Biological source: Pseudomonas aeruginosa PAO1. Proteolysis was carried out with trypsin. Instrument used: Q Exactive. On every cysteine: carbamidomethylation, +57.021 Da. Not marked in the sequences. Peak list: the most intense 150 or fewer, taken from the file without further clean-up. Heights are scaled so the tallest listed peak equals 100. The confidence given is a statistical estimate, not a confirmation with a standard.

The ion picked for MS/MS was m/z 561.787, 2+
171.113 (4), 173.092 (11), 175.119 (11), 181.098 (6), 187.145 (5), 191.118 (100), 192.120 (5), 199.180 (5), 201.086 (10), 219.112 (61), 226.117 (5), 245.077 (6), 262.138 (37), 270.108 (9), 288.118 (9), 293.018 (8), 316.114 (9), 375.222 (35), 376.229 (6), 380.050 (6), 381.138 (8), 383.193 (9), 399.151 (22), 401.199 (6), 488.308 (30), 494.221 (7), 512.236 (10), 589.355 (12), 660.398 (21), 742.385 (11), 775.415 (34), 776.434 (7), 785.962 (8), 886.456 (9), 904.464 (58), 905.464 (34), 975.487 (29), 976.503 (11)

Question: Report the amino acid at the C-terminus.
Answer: Lysine [K].

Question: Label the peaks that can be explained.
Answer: 173.092: internal AT, 191.118: a(2), 192.120: a(2) 13C, 201.086: internal AE, 219.112: b(2), 245.077: internal ED, 262.138: y(2), 270.108: internal DAT-H2O, 288.118: internal DAT, 316.114: internal AED, 375.222: y(3), 376.229: y(3) 13C, 401.199: internal DATL, 488.308: y(4), 589.355: y(5), 660.398: y(6), 775.415: y(7), 886.456: y(8)-H2O, 904.464: y(8), 905.464: y(8) 13C, 975.487: y(9)

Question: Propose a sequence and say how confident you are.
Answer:
- FAEDATLLDK - secure, 99%